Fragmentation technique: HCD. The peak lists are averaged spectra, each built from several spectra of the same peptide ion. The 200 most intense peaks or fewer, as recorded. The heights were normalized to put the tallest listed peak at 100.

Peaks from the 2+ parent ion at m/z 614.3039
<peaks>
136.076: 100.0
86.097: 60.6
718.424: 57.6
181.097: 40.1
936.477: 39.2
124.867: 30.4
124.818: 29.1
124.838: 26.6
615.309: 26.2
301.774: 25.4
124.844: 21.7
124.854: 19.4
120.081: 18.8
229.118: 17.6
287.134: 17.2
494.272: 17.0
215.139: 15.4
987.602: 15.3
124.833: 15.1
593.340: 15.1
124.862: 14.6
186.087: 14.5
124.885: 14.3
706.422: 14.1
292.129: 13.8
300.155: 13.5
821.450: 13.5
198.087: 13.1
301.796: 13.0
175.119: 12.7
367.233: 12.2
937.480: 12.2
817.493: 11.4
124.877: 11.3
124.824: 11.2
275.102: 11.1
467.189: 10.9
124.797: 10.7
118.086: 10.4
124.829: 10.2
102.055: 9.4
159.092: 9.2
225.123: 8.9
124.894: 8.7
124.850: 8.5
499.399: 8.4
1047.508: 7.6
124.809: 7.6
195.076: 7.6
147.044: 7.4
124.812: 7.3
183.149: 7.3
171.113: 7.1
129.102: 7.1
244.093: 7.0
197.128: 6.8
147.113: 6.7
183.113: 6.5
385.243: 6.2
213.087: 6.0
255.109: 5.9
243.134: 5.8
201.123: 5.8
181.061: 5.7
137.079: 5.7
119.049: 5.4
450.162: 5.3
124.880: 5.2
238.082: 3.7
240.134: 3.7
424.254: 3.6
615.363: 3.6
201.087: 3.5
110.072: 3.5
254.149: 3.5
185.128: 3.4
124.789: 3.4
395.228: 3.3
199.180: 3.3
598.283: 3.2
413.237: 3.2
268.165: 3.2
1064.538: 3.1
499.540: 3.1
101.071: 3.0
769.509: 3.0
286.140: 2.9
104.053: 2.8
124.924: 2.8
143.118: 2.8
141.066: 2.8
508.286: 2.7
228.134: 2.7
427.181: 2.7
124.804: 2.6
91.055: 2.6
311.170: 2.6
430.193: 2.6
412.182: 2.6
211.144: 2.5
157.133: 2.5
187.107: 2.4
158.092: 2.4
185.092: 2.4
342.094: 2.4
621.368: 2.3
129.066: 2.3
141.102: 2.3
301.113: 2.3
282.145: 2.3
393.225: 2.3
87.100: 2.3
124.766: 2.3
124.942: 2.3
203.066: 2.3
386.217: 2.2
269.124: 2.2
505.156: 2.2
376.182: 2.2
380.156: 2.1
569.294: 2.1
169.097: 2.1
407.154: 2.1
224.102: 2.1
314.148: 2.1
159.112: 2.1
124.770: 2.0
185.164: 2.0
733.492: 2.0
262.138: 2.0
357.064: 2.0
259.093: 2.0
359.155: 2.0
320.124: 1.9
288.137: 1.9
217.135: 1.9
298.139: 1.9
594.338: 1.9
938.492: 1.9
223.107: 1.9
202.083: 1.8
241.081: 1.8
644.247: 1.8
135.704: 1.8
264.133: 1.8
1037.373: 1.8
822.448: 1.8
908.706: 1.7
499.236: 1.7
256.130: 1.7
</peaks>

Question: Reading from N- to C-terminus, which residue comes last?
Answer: R, arginine.

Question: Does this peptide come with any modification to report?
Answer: No, none to report.

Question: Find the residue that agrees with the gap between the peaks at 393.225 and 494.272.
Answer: Delta = 101.047; match: threonine (T) (residue mass 101.048).

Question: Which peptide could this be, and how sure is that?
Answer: YQDDLVTAFR
Probability correct: 0.99

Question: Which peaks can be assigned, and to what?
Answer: y1 (175.119) | y3 (393.225) | y4 (494.272) | y5 (593.340) | y6 (706.422) | y7 (821.450) | y8 (936.477) | y9 (1064.538) | b2 (292.129) | b3 (407.154) | y1-NH3 (158.092) | y9-NH3 (1047.508) | b2-NH3 (275.102) | b4-NH3 (505.156) | a2 (264.133) | internal LVTA (385.243) | Imm-L/I (86.097) | Imm-Q (101.071) | Imm-F (120.081) | Imm-Y (136.076) | Imm-L/I isotope (87.100) | Imm-Y isotope (137.079) | y5 isotope (594.338) | y7 isotope (822.448) | y8 isotope (937.480) | y8 2nd isotope (938.492)

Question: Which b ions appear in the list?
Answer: b2 and b3.

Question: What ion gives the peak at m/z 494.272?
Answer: Ion: y4. m/z: 494.272. Corresponds to the last 4 residues (TAFR), charge 1+.